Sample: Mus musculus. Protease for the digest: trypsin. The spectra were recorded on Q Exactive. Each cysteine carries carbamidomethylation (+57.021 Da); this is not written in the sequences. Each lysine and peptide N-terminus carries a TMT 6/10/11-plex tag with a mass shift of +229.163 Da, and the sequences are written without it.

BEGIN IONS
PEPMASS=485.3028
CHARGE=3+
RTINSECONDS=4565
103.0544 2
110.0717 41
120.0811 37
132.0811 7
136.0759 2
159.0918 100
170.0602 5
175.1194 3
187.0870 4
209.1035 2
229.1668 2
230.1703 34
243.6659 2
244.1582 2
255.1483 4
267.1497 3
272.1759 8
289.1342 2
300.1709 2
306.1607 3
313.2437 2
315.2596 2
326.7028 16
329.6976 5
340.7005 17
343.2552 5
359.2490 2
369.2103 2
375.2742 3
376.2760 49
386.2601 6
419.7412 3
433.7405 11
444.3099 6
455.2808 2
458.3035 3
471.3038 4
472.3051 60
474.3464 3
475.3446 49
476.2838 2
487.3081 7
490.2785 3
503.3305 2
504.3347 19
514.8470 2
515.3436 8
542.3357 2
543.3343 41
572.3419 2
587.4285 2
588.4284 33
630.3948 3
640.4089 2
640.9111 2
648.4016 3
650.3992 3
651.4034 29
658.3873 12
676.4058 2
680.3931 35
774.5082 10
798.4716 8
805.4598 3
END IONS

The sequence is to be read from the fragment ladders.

The precursor at m/z 485.3028, charge 3+, has a neutral mass of 1452.887 Da.

y-ion ladder, read starting at the C-terminus, from H2O plus a proton (19.018):
y1 376.2760: +357.2582 = K(+229.16)
y2 475.3446: +99.0686 = V
y3 588.4284: +113.0838 = L/I
y4 774.5082: +186.0798 = W
Gap between the last y ion and the whole peptide (MH+): 679.39 = a gap (residues unknown)

b ladder from the N-terminus, baseline proton = 1.007:
b1 343.2552: +342.2479 = L/I with the terminal +229.16
b3 543.3343: +200.0791 = a gap consistent with A + E
b4 680.3931: +137.0588 = H

These steps get as far as L<gap 200.0791>HWLVK, leaving the gaps open. Read L as L or I.

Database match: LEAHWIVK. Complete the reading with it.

EA weighs 200.080, for the gap of 200.0791.
Total: 1452.886 Da calculated, 1452.887 Da from the precursor.

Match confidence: 99%
Fragment assignments:
- imm(H), 110.0717
- imm(W), 159.0918
- internal-AH, 209.1035
- whole tag, 230.1703
- internal-WI-CO, 272.1759
- internal-WI, 300.1709
- a1, 315.2596
- b4++, 340.7005
- b1, 343.2552
- y1-NH3, 359.2490
- y1, 376.2760
- b5++, 433.7405
- y2, 475.3446
- b6++, 490.2785
- a3, 515.3436
- b3, 543.3343
- y3, 588.4284
- b4, 680.3931
- y4, 774.5082